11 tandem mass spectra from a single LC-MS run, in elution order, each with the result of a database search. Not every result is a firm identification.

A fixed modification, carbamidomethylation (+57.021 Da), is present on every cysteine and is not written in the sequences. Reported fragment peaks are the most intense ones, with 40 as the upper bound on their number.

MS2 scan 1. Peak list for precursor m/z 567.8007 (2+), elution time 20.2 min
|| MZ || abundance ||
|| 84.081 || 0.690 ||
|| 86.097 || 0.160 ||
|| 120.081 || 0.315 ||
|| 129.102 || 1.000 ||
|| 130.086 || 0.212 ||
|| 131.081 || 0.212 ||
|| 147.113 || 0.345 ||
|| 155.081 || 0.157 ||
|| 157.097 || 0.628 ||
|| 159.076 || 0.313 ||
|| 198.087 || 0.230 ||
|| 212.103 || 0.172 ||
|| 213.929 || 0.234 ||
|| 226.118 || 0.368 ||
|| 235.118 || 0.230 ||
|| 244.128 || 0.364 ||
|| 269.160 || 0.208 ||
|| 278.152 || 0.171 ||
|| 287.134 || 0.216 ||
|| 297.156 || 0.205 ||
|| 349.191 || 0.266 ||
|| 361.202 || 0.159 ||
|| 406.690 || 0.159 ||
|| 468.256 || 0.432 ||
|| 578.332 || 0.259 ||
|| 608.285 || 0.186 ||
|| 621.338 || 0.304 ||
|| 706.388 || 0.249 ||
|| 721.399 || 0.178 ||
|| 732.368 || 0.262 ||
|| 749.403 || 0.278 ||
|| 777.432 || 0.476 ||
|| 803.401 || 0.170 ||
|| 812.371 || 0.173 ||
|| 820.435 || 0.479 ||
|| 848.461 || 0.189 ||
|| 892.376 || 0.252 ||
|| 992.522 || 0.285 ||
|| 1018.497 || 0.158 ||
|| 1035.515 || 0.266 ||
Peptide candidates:
* VGSAAQTK(carb)AMK: 90%
Fragment annotation:
84.08,K-NH3 immonium
129.10,a2
130.09,y1-NH3
131.08,int SA-CO
147.11,y1
157.10,b2
159.08,int SA
226.12,b3-H2O
244.13,b3
278.15,y2
287.13,int GSAA
297.16,b4-H2O
349.19,y3
621.34,y5
732.37,y6-NH3
749.40,y6
803.40,y7-NH3
820.44,y7
1018.50,y10-NH3
1035.52,y10

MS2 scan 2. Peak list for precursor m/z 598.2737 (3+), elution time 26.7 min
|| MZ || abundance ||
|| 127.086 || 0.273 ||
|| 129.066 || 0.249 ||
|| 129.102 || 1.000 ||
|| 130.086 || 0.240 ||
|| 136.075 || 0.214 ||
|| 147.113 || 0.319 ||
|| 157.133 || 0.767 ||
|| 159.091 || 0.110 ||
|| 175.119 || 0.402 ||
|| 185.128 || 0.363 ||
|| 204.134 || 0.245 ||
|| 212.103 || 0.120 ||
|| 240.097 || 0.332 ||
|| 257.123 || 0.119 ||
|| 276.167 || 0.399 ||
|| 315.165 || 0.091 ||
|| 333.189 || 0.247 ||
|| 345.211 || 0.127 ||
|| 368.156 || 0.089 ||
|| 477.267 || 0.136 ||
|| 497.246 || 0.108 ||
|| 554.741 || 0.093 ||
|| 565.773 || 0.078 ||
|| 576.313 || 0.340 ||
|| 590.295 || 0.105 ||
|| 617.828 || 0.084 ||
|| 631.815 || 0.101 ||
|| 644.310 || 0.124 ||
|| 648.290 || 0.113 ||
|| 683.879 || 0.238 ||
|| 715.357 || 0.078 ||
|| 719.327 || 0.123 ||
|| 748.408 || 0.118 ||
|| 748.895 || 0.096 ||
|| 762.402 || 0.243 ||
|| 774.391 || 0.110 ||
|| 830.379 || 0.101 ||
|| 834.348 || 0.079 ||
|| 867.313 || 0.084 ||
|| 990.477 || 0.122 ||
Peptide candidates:
* ERPNFADQDAQEDTR via the M+1 peak: 90%
Fragment annotation:
175.12,y1
276.17,y2
497.25,b4
644.31,b5
648.29,y5
715.36,b6
719.33,y6
830.38,b7
834.35,y7

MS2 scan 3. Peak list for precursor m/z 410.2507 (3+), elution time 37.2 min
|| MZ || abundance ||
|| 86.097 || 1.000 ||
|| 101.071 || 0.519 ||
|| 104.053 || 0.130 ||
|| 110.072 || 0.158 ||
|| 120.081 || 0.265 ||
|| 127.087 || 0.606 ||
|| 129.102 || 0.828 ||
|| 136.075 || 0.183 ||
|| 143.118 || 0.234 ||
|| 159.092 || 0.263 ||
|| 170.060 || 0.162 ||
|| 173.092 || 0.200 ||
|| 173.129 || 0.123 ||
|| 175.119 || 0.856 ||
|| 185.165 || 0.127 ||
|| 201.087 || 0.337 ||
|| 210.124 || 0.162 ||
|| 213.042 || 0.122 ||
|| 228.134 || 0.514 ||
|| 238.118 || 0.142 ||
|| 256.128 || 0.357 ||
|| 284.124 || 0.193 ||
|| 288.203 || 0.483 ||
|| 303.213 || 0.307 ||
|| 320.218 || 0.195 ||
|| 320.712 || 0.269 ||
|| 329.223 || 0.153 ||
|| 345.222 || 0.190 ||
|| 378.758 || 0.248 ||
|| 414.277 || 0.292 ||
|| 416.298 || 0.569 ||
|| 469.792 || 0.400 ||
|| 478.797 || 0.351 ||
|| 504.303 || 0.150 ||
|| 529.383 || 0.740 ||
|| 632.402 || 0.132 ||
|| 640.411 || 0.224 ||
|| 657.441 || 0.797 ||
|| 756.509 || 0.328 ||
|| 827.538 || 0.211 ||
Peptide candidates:
* TK(carb)EAVQLLKR: 85%
* other: 15%
Fragment annotation:
86.10,L/I immonium
101.07,Q immonium
173.09,int EA-CO
175.12,y1
201.09,int EA
228.13,int VQ
256.13,b2-NH3
303.21,y2
320.71,y5-NH3(2+)
329.22,y5(2+)
378.76,y6(2+)
414.28,y7(2+)
416.30,y3
469.79,y8-H2O(2+)
478.80,y8(2+)
529.38,y4
640.41,y5-NH3
657.44,y5
756.51,y6
827.54,y7

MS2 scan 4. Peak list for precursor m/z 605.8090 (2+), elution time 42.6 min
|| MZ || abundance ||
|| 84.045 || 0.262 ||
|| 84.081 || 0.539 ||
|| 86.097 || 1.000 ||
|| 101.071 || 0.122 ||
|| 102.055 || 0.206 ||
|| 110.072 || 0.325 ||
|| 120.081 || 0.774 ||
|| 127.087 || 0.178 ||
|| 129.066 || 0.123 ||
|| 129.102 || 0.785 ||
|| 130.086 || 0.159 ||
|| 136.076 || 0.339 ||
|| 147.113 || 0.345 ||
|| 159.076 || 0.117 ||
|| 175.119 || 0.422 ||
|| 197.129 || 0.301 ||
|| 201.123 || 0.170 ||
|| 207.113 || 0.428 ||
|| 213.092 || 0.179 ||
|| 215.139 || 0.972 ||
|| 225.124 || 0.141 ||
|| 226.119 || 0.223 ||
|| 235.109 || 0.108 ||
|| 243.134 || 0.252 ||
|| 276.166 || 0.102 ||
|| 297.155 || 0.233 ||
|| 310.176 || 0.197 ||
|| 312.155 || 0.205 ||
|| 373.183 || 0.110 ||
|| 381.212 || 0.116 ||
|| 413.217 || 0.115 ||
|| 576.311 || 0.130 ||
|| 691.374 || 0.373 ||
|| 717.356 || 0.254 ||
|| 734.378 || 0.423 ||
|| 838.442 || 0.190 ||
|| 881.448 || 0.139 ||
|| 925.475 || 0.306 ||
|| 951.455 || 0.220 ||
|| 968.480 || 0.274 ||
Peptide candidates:
* ELSFGTTK(carb)ER: 90%
Fragment annotation:
84.05,E-H2O immonium
86.10,L/I immonium
102.06,a1
120.08,F immonium
159.08,int GT
175.12,y1
201.12,int LS
207.11,int SF-CO
215.14,a2
225.12,b2-H2O
235.11,int SF
243.13,b2
312.16,b3-H2O
576.31,y4
717.36,y6-NH3
734.38,y6
881.45,y7
951.46,y8-NH3
968.48,y8

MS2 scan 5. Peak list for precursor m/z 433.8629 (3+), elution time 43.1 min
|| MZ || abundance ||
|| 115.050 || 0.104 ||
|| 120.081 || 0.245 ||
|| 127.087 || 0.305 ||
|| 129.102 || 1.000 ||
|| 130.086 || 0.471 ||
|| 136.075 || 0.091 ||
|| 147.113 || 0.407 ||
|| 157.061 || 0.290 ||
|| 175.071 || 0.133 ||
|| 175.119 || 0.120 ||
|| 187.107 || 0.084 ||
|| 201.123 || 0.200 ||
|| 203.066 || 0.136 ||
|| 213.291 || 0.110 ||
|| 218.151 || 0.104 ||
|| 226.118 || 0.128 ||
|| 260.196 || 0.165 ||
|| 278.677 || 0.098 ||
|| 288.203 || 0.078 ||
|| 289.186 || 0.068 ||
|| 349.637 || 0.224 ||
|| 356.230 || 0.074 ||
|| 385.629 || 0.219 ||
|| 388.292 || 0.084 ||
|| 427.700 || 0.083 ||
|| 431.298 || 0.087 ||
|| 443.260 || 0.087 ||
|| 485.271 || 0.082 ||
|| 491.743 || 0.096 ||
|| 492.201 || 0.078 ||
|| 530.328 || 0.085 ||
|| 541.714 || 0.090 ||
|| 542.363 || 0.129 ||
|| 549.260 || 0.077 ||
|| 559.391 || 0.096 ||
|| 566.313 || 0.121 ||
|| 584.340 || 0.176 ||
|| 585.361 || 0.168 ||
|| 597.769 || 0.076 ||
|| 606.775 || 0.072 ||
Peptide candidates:
* SDDVTVDAGLAAK plus a calcium ion in place of two protons (+37.947 Da), site not determined: 90%
Fragment annotation:
129.10,y1-H2O
130.09,y1-NH3
147.11,y1
175.07,a2
201.12,y2-NH3
203.07,b2
218.15,y2
289.19,y3
491.74,y10(2+)
530.33,y6
549.26,y11(2+)
597.77,y12-H2O(2+)
606.78,y12(2+)

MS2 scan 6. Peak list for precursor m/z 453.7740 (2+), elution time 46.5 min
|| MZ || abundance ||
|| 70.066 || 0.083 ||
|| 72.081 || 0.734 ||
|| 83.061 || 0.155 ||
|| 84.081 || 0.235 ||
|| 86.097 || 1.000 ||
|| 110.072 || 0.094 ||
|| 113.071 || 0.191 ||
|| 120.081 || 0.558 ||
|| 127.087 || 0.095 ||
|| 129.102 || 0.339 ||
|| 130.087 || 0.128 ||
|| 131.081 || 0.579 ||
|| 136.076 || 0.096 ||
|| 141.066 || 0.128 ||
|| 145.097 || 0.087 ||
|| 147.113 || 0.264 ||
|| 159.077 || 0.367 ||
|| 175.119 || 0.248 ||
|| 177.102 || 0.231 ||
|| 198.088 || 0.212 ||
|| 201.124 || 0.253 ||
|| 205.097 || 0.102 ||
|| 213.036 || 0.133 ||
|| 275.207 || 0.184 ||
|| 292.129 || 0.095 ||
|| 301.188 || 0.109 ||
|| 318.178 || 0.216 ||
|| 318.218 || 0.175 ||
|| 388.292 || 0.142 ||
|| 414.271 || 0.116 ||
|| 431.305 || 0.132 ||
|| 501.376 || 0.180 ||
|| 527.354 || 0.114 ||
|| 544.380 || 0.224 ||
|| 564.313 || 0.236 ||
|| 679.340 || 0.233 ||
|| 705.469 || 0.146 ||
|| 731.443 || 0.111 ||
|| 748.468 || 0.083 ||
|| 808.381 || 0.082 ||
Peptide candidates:
* ASGFLLK(carb)K: 90%
Fragment annotation:
84.08,K-NH3 immonium
86.10,L/I immonium
120.08,F immonium
129.10,y1-H2O
130.09,y1-NH3
131.08,a2
141.07,b2-H2O
147.11,y1
159.08,b2
177.10,int GF-CO
198.09,b3-H2O
205.10,int GF
292.13,int SGF
301.19,y2-NH3
318.22,y2
414.27,y3-NH3
431.31,y3
527.35,y4-NH3
544.38,y4
731.44,y6-NH3
748.47,y6

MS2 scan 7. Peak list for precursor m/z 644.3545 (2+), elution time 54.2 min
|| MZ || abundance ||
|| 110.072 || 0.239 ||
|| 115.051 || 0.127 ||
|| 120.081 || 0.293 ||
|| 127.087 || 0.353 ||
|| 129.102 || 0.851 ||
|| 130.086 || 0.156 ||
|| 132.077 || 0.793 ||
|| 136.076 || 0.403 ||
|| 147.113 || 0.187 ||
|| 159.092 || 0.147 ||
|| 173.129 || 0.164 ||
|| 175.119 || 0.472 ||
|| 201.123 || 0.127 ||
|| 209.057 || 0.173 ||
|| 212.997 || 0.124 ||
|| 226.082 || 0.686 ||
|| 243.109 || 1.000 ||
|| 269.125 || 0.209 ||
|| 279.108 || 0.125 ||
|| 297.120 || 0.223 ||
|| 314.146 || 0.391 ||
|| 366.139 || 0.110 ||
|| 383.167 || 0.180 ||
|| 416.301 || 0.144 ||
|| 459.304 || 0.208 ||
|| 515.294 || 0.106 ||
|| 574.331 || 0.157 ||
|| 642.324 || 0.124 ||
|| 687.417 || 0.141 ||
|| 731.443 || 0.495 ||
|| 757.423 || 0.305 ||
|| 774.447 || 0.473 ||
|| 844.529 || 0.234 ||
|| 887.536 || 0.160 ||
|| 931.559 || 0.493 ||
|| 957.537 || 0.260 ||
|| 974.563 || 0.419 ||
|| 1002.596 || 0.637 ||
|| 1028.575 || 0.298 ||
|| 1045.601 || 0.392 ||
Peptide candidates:
* NQASISLDK(carb)LR: 85%
* other: 15%
Fragment annotation:
173.13,int SI-CO
175.12,y1
201.12,int SI
226.08,b2-NH3
243.11,b2
297.12,b3-NH3
314.15,b3
383.17,b4-H2O
459.30,y3
574.33,y4
687.42,y5
757.42,y6-NH3
774.45,y6
887.54,y7
957.54,y8-NH3
974.56,y8
1028.58,y9-NH3
1045.60,y9

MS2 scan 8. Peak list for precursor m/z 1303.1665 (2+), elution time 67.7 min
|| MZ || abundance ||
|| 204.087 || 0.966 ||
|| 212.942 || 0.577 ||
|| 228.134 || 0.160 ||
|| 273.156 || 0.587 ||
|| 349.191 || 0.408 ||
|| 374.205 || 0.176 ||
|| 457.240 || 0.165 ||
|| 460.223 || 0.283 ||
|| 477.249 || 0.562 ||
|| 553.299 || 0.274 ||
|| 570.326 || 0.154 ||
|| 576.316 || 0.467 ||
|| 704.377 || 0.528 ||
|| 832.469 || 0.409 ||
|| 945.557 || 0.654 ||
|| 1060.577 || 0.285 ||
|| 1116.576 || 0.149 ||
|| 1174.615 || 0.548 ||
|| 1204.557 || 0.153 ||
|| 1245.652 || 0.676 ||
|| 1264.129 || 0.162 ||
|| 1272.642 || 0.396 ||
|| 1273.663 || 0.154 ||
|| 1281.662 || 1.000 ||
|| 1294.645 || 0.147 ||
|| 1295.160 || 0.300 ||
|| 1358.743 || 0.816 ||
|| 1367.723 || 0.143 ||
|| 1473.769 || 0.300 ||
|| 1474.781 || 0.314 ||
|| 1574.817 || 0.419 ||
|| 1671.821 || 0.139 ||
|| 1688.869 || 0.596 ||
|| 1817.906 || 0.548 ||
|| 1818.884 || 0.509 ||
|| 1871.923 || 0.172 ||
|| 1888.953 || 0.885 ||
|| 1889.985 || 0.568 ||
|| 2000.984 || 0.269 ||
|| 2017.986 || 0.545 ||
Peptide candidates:
* TK(carb)TTLEAENTDLANDLKQVQMAK: 90%
Fragment annotation:
228.13,int QV
273.16,b2
349.19,y3
374.21,b3
457.24,b4-H2O
460.22,y4-NH3
477.25,y4
570.33,b5-H2O
576.32,y5
704.38,y6
832.47,y7
945.56,y8
1060.58,y9
1116.58,y20(2+)
1174.62,y10
1245.65,y11
1294.65,prec-NH3(2+)
1358.74,y12
1473.77,y13
1474.78,y13 isotope
1574.82,y14
1671.82,y15-NH3
1688.87,y15
1817.91,y16
1871.92,y17-NH3
1888.95,y17
2000.98,y18-NH3
2017.99,y18

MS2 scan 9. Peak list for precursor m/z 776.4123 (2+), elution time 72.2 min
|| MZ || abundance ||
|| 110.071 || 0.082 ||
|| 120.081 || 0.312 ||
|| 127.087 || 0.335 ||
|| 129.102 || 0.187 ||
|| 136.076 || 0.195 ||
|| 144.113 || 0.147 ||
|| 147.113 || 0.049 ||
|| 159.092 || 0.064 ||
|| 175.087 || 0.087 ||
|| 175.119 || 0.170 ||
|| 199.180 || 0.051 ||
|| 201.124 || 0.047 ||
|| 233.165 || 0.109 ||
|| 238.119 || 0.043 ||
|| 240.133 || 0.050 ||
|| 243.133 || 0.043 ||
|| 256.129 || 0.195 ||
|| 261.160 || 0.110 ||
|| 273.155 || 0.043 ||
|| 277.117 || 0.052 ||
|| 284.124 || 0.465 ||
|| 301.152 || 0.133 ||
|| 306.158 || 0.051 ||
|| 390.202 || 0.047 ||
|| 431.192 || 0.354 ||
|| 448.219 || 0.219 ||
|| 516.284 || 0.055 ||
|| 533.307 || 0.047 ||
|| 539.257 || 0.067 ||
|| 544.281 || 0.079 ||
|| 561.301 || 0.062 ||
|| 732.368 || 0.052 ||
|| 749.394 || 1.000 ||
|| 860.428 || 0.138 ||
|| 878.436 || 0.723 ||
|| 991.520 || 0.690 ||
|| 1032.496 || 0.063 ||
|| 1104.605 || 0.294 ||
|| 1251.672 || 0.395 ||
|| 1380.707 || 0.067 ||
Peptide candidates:
* K(carb)EFLIEPISNYR: 85%
* (carb)-KEFLIEPISNYR: 5%
Too few site-determining ions to place the modification firmly.
Fragment annotation, assuming the first:
120.08,F immonium
136.08,Y immonium
144.11,a1
175.12,y1
201.12,int IS
233.17,int FL-CO
243.13,int IE
261.16,int FL
273.16,a2
277.12,int EF
284.12,b2-NH3
301.15,b2
390.20,int EFL
431.19,b3-NH3
448.22,b3
533.31,a4
539.26,y4
544.28,b4-NH3
561.30,b4
732.37,y6-NH3
749.39,y6
860.43,y7-H2O
878.44,y7
991.52,y8
1104.61,y9
1251.67,y10
1380.71,y11

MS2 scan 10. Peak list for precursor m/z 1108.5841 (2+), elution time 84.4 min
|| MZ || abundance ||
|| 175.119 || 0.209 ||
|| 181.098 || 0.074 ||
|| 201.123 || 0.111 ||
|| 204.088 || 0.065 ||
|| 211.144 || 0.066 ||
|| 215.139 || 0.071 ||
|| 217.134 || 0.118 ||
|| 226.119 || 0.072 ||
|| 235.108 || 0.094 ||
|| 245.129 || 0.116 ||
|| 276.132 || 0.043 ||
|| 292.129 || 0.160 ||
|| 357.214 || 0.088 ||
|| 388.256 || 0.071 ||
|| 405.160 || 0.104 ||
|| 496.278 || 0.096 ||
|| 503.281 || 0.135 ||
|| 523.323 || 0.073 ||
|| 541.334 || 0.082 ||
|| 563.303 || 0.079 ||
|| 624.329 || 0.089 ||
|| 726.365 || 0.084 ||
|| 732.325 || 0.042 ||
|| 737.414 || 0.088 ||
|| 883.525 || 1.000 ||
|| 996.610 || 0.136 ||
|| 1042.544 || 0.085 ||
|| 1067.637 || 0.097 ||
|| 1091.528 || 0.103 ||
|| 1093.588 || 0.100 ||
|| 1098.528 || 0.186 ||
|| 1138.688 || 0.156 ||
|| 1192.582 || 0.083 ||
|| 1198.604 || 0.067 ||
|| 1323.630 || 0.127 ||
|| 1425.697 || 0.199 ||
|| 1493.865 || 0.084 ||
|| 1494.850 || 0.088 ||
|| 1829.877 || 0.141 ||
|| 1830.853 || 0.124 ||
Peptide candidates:
* SFYQFQNYAAIPGLIDQLK: 90%
Fragment annotation:
235.11,b2
388.26,y3
496.28,int PGLID
503.28,y4
883.53,y8
996.61,y9
1067.64,y10
1138.69,y11

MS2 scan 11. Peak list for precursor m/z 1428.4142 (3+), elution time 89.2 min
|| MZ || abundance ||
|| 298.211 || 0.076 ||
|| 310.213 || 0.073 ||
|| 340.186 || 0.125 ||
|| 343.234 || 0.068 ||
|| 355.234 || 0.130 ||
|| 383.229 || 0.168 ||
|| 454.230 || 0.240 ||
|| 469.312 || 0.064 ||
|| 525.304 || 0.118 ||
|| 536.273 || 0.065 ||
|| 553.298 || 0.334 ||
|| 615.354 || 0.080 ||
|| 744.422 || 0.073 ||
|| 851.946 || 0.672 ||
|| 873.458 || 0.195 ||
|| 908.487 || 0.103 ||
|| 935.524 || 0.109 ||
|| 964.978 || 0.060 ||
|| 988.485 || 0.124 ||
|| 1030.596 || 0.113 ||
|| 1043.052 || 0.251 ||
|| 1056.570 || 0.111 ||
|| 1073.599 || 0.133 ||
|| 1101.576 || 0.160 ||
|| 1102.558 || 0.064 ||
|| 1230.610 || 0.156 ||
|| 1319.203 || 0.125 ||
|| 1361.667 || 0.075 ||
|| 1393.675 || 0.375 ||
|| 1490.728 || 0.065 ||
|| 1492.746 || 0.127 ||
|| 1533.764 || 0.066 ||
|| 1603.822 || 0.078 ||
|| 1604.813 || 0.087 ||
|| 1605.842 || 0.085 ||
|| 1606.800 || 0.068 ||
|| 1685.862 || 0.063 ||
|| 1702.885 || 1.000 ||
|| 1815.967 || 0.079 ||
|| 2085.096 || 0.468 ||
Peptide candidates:
* ALIK(carb)YLDNVSDEEIPELNVPTAIPLVYELDENMRPVK: 40%
* other: 60%
Fragment annotation:
298.21,b3
310.21,int PLV
340.19,int EIP
343.23,y3
383.23,int PTAI
454.23,int PELN
469.31,b4
553.30,int PELNV
615.35,b5-NH3
744.42,y6
851.95,y14(2+)
873.46,y7
908.49,y15(2+)
988.49,y8
1043.05,y18(2+)
1056.57,b9-NH3
1073.60,b9
1101.58,y9
1230.61,y10
1319.20,y23(2+)
1393.68,y11
1492.75,y12
1533.76,b13
1605.84,y13
1685.86,y14-NH3
1702.89,y14
1815.97,y15
2085.10,y18

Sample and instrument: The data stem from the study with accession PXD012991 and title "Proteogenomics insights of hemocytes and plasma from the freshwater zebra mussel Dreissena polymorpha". The analysed material came from Dreissena polymorpha. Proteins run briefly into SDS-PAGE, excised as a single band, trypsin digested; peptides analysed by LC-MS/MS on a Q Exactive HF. Digestion was done with trypsin.